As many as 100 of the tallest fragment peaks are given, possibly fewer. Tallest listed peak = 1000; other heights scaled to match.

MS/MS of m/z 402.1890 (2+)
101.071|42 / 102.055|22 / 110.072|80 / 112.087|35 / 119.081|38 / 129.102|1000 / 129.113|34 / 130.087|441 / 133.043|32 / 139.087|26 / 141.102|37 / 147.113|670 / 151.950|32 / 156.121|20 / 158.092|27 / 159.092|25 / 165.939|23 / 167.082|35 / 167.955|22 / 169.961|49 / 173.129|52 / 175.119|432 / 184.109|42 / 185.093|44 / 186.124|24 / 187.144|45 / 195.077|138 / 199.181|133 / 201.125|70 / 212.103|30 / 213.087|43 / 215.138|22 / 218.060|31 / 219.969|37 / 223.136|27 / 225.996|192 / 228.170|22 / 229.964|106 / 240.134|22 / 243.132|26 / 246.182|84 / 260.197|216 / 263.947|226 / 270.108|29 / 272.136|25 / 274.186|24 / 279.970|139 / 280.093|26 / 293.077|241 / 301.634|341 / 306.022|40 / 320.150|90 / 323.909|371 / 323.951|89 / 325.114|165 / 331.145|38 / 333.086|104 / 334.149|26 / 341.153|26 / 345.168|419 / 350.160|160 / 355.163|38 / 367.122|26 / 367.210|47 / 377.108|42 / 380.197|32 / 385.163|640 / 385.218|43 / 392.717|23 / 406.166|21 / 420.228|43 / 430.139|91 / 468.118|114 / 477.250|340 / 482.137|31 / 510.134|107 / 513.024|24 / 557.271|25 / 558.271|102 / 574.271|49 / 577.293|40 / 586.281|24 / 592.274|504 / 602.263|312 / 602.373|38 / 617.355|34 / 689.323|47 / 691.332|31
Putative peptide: NPDGC(+57.02)LK (0.99)
Error: -1.1 ppm
Share of listed intensity explained: 43%
Protein match: Basement membrane-specific heparan sulfate proteoglycan core protein (HSPG2, P98160)
Location: 917-923
Species: Homo sapiens
Measured neutral mass: 802.363 Da
Order not fixed by the main ion series: none
What each peak is:
- y1-H2O, 129.10
- y1-NH3, 130.09
- imm(C(cam)), 133.04
- y1, 147.11
- a2, 184.11
- b2-NH3, 195.08
- b2, 212.10
- y2, 260.20
- internal-PDG, 270.11
- internal-GC(+57.02)L, 331.15
- internal-DGC(+57.02), 333.09
- y6^2, 345.17
- b4-NH3, 367.12
- y3, 420.23
- internal-PDGC(+57.02), 430.14
- y4, 477.25
- y5-H2O, 574.27
- y5, 592.27
- y6, 689.32

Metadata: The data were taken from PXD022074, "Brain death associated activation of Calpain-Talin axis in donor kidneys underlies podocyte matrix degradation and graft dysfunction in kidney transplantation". Sample from Homo sapiens. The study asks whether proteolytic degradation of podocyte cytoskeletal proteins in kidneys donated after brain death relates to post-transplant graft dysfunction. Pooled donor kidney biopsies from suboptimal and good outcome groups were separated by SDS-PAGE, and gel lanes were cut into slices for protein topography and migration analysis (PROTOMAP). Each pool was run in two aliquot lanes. Recorded for this sample: run type: fraction series; material: kidney cortex biopsy, pooled; fraction: gel slice 05. Protease used: trypsin. Note that the instrument was Q Exactive HF.